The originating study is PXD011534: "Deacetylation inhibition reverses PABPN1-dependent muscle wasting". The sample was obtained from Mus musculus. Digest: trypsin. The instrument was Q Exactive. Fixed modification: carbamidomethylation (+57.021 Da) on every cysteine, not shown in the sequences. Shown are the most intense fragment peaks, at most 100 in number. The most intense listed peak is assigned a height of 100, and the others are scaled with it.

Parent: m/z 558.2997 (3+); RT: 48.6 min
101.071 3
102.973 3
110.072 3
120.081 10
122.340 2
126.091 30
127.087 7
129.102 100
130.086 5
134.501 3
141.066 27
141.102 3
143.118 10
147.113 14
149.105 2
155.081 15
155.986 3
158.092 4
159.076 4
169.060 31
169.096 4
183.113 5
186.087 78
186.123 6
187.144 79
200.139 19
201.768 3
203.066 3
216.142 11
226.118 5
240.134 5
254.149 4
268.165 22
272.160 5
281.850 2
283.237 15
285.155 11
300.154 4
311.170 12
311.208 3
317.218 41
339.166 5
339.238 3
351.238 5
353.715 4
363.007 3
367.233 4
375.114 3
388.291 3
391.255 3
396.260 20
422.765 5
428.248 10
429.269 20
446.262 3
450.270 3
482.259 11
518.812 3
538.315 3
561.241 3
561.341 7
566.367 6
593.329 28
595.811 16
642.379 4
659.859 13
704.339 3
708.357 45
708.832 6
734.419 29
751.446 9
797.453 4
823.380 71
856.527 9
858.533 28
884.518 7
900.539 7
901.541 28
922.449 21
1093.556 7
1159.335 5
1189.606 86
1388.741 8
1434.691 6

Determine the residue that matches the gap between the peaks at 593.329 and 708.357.
The separation is 115.028, consistent with aspartate (D) at residue mass 115.027.

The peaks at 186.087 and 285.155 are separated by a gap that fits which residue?
The step is 99.068; valine (V) has residue mass 99.068 and matches it.

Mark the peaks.
129.102  y1-18
1189.606  y10
186.087  b2
823.380  y6
708.357  y5
317.218  y2
169.060  b2-17
126.091  K(ac)-17 immonium
734.419  b8-17
593.329  y4
268.165  PGL internal
922.449  y7
396.260  VAKP internal
200.139  AK internal
155.081  PG internal
147.113  y1
311.170  b7-17^2
285.155  b3
482.259  PGLVD internal
143.118  K(ac) immonium
120.081  F immonium
428.248  y3-18
751.446  b8
1388.741  y12
127.087  PG-28 internal
339.166  b4-17
130.086  y1-17
272.160  EK[Acetyl]-28 internal
158.092  a2
367.233  PGLV internal
300.154  EK[Acetyl] internal
446.262  y3

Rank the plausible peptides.
ANVAKPGLVDDFEK[Acetyl]K (almost certain)

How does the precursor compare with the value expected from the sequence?
The expected m/z is 558.3017, making the error -3.5 ppm.

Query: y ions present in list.
y1, y2, y3, y4, y5, y6, y7, y10 and y12.

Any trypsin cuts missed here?
There are none.

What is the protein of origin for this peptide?
ATP synthase peripheral stalk subunit d, mitochondrial (Atp5pd, Q9DCX2), residues 59 to 73.